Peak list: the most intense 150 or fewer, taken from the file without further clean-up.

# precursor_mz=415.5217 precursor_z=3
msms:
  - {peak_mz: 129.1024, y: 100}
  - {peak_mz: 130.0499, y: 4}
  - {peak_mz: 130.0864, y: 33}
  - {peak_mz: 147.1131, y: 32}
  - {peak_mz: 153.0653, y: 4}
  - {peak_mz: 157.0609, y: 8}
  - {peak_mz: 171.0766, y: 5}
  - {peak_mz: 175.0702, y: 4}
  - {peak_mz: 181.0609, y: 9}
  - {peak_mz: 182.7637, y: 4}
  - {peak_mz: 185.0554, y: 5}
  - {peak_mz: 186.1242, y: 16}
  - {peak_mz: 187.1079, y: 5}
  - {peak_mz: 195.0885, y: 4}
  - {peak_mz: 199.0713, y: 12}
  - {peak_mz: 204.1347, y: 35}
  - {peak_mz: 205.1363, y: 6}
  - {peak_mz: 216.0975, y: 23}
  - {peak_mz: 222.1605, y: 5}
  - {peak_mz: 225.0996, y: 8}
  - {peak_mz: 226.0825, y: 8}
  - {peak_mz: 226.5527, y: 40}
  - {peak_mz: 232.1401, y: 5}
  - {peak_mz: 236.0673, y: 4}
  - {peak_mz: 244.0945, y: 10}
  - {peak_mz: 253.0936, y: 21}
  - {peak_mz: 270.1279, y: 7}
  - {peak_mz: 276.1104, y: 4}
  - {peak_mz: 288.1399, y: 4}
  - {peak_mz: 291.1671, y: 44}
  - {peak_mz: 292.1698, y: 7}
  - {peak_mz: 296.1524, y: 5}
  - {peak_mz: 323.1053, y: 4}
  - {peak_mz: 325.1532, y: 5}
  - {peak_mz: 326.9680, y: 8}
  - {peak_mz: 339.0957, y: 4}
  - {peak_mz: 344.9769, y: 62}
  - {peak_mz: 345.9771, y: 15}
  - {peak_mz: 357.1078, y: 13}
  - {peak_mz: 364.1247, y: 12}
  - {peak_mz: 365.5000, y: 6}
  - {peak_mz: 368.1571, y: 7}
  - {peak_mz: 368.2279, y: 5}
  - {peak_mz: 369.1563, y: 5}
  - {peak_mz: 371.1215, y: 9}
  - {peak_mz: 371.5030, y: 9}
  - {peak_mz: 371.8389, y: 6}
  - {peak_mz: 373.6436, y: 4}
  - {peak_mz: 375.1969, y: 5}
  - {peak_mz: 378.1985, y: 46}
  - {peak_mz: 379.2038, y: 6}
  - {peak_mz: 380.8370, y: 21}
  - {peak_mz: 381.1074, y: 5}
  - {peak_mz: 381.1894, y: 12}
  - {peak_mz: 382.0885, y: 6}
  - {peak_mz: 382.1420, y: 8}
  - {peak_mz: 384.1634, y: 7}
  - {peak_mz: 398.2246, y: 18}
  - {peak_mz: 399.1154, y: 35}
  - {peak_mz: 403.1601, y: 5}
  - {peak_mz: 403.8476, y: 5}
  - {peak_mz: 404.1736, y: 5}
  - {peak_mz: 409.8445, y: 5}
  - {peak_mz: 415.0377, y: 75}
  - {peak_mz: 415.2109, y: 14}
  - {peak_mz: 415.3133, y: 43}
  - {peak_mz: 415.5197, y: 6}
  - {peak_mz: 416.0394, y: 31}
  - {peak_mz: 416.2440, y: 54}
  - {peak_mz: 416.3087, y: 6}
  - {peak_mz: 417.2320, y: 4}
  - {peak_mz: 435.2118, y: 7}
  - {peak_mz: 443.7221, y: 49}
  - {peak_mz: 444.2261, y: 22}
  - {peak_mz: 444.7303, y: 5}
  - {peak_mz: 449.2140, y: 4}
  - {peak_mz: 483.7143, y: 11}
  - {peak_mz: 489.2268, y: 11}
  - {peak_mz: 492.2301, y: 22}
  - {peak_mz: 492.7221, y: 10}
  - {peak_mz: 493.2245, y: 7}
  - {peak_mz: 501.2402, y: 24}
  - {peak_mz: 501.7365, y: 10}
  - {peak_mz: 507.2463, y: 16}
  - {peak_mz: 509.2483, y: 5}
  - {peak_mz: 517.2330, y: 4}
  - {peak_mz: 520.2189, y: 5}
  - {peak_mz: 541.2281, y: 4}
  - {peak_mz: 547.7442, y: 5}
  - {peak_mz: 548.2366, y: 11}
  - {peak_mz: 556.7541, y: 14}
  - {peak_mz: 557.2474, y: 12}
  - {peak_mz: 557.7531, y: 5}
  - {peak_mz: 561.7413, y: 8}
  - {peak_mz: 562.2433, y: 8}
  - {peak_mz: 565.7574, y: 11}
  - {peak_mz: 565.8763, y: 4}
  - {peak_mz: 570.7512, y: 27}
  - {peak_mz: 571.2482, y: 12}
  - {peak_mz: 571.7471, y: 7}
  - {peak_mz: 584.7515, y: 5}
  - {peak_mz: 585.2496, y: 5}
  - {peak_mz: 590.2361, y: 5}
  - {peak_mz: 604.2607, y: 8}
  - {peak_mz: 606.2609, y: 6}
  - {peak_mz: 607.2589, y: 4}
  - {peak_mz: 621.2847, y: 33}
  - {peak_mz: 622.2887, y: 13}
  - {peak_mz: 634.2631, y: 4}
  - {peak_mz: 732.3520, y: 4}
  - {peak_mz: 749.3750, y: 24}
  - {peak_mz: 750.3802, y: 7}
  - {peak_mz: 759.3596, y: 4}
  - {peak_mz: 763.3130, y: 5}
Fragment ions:
| m/z | ion |
|---|---|
| 147.1131 | y(1) +K |
| 204.1347 | y(2) +G |
| 291.1671 | y(3) +S |
| 378.1985 | y(4) +S |
| 507.2463 | y(5) +E |
| 621.2847 | y(6) +N |
| 749.3750 | y(7) +K |
| 375.1969 | y(7)(2+) |
| 443.7221 | y(8)(2+) +H |
| 296.1524 | y(8)(3+) |
| 501.2402 | y(9)(2+) +D |
| 565.7574 | y(10)(2+) +E |
| 244.0945 | b(2) +NE |
| 129.1024 | y(1)-18 |
| 130.0864 | y(1)-17 |
| 186.1242 | y(2)-18 |
| 187.1079 | y(2)-17 |
| 489.2268 | y(5)-18 |
| 604.2607 | y(6)-17 |
| 732.3520 | y(7)-17 |
| 435.2118 | y(8)-17(2+) |
| 492.2301 | y(9)-18(2+) |
| 492.7221 | y(9)-17(2+) |
| 556.7541 | y(10)-18(2+) |
| 557.2474 | y(10)-17(2+) |
| 226.0825 | b(2)-18 |
| 606.2609 | b(5)-18 |
| 216.0975 | a(2) |
| 409.8445 | p-17(3+) |
| 415.5197 | p(3+) |
| 157.0609 | SS-18 internal |
| 175.0702 | SS internal |
| 225.0996 | DH-28 internal |
| 253.0936 | DH internal |
| 381.1894 | DHK internal |
| 509.2483 | HKNE internal |
| 205.1363 | y(2) iso1 |
| 292.1698 | y(3) iso1 |
| 379.2038 | y(4) iso1 |
| 444.2261 | y(8)(2+) iso1 |
| 444.7303 | y(8)(2+) iso2 |
| 493.2245 | y(9)-17(2+) iso1 |
| 557.7531 | y(10)-17(2+) iso1 |
| 607.2589 | b(5)-18 iso1 |
| 622.2887 | y(6) iso1 |
| 750.3802 | y(7) iso1 |
Leading candidate: NEDHKNESSGK
Assignment confidence: 0.99
Modifications: none
Chemical formula: C48H77N17O22
Matched intensity: 49%
Bond coverage: 10 of 10
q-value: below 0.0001
Source protein: Large ribosomal subunit protein uL2 (rplB, H9UD94)
Location: 198-208
Protein's organism: Fervidobacterium pennivorans
Observed mass: 1243.543 Da
Order not shown by the fragments: none

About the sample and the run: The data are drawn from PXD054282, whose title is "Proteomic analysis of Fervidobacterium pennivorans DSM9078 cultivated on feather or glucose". Sample organism: Fervidobacterium pennivorans DSM 9078. Recorded for this sample: strain: DSM 9078; genome: CP003260. Proteins were subjected to digestion with trypsin. These spectra were measured on Orbitrap Exploris 480.